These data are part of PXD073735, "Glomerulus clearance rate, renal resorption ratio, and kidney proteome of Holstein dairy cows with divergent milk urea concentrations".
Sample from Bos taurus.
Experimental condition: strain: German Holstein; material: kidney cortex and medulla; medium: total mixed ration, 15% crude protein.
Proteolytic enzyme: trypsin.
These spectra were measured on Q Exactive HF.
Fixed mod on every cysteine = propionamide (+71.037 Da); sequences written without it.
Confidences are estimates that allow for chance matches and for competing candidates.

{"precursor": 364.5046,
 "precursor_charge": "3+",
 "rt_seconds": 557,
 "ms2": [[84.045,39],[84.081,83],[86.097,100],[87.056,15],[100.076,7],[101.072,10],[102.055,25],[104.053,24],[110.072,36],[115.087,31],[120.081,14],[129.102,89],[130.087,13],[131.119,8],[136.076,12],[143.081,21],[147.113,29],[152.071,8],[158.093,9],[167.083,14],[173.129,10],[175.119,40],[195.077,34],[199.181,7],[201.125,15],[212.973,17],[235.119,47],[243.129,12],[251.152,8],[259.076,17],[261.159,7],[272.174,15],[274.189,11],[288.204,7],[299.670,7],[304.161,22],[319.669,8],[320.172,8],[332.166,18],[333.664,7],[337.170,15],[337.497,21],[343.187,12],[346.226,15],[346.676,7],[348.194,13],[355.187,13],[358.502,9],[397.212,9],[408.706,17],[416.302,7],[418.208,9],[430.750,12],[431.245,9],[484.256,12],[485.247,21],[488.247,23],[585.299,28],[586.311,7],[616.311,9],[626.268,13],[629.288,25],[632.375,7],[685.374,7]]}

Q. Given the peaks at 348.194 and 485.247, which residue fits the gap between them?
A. The spacing comes out at 137.053. That corresponds to histidine (H), residue mass 137.059.

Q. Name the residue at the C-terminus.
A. Residue: lysine (K).

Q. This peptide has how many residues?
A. It contains 9 residues.

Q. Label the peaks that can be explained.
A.
y1: 147.113
y3: 348.194
y4: 485.247
y4(2+): 243.129
y5(2+): 299.670
y6: 685.374
y6(2+): 343.187
y7(2+): 408.706
y1-H2O: 129.102
y1-NH3: 130.087
b2-NH3: 259.076
a1: 101.072
precursor-H2O(3+): 358.502
int(MSI): 332.166
imm. Q-NH3: 84.045
imm. K-NH3: 84.081
imm. L/I: 86.097
imm. N: 87.056
imm. M: 104.053
imm. H: 110.072

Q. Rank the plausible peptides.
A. QM(+15.99)MSIHNSK
Confidence: strong, 95%

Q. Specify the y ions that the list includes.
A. y1, y3, y4, y5, y6 and y7.

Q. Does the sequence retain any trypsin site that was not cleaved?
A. Missed sites: 0.

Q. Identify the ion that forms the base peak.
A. Assignment for m/z 86.097: imm. L/I, i.e. the immonium ion of leucine or isoleucine.